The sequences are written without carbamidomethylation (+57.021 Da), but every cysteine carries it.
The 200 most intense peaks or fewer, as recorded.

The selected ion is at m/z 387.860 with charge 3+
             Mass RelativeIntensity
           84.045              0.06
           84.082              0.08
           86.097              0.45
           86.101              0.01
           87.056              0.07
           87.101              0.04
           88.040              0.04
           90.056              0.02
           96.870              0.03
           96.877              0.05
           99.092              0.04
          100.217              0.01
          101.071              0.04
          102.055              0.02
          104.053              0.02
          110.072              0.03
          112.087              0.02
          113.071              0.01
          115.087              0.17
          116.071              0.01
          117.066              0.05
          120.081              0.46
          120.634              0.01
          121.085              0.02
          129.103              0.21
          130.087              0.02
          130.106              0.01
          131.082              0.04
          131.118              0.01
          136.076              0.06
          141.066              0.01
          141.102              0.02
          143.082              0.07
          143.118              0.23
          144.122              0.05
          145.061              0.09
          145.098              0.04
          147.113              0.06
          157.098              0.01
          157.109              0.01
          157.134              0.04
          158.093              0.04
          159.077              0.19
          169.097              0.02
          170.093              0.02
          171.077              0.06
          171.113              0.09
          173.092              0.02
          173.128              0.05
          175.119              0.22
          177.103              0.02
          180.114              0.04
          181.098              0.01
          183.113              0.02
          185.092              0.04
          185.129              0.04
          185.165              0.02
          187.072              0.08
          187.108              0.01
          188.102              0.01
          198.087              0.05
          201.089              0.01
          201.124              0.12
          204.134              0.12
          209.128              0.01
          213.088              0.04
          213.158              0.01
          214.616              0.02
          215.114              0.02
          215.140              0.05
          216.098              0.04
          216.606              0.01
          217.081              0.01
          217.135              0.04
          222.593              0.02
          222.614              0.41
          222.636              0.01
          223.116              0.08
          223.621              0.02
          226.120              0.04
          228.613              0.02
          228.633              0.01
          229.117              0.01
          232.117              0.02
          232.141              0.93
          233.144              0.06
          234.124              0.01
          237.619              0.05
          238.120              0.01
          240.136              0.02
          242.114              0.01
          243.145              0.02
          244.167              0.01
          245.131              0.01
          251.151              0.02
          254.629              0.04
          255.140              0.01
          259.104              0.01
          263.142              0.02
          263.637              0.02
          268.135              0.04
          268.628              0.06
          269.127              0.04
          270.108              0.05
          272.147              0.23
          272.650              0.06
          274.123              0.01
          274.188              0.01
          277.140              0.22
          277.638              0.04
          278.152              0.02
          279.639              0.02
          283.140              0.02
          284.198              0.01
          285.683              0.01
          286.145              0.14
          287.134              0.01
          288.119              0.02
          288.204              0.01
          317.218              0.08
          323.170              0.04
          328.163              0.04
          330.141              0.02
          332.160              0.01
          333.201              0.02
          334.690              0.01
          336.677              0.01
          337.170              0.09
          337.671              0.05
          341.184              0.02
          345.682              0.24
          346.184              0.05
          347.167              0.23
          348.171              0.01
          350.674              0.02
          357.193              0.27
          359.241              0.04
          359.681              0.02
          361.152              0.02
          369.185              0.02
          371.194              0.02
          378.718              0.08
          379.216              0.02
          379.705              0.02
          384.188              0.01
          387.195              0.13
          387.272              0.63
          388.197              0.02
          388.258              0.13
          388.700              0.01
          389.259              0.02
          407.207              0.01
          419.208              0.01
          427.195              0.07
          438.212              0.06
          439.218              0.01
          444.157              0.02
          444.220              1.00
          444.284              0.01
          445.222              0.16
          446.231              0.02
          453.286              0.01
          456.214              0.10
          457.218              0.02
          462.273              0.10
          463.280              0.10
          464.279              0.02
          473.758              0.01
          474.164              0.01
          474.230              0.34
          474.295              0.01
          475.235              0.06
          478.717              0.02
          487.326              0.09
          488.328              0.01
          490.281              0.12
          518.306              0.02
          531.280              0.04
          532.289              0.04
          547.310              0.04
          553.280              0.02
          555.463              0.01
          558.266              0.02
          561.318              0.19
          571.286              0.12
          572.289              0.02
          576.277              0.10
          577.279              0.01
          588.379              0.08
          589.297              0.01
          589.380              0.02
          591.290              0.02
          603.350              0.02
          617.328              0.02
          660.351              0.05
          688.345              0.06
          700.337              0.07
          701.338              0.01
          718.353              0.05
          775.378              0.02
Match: SGNKSPFPDGR
Confidence: 99%
Mods: none | Formula: C49H76N16O17 | Matched intensity: 43% | Bond coverage: 9 of 10 | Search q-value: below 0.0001 | Observed mass: 1160.558 Da | Residues the ladder does not order: S1-G2
Fragment assignments:
| m/z | ion |
|---|---|
| 175.12 | y1 |
| 232.14 | y2 |
| 347.17 | y3 |
| 444.22 | y4 |
| 222.61 | y4(2+) |
| 591.29 | y5 |
| 688.35 | y6 |
| 775.38 | y7 |
| 145.06 | b2 |
| 259.10 | b3 |
| 474.23 | b5 |
| 237.62 | b5(2+) |
| 571.29 | b6 |
| 286.15 | b6(2+) |
| 718.35 | b7 |
| 359.68 | b7(2+) |
| 157.11 | y1-18 |
| 158.09 | y1-17 |
| 215.11 | y2-17 |
| 330.14 | y3-17 |
| 427.20 | y4-17 |
| 369.19 | b4-18 |
| 228.61 | b5-18(2+) |
| 277.14 | b6-18(2+) |
| 700.34 | b7-18 |
| 350.67 | b7-18(2+) |
| 117.07 | a2 |
| 157.10 | SP-28 internal |
| 185.09 | SP internal |
| 213.09 | PD internal |
| 217.14 | PF-28 internal |
| 243.15 | NK internal |
| 245.13 | PF internal |
| 270.11 | PDG internal |
| 332.16 | SPF internal |
| 84.08 | immonium K-17 |
| 87.06 | immonium N |
| 88.04 | immonium D |
| 112.09 | immonium R-17 |
| 120.08 | immonium F |
| 121.09 | immonium F iso1 |
| 223.12 | y4(2+) iso1 |
| 229.12 | b5-18(2+) iso1 |
| 233.14 | y2 iso1 |
| 238.12 | b5(2+) iso1 |
| 348.17 | y3 iso1 |
| 445.22 | y4 iso1 |
| 475.24 | b5 iso1 |
| 572.29 | b6 iso1 |
| 701.34 | b7-18 iso1 |

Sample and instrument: Recorded for this sample: organism: Synechococcus; treatment: cyanophage infection. Protease used: trypsin. Recorded with HCD fragmentation (instrument: Q Exactive).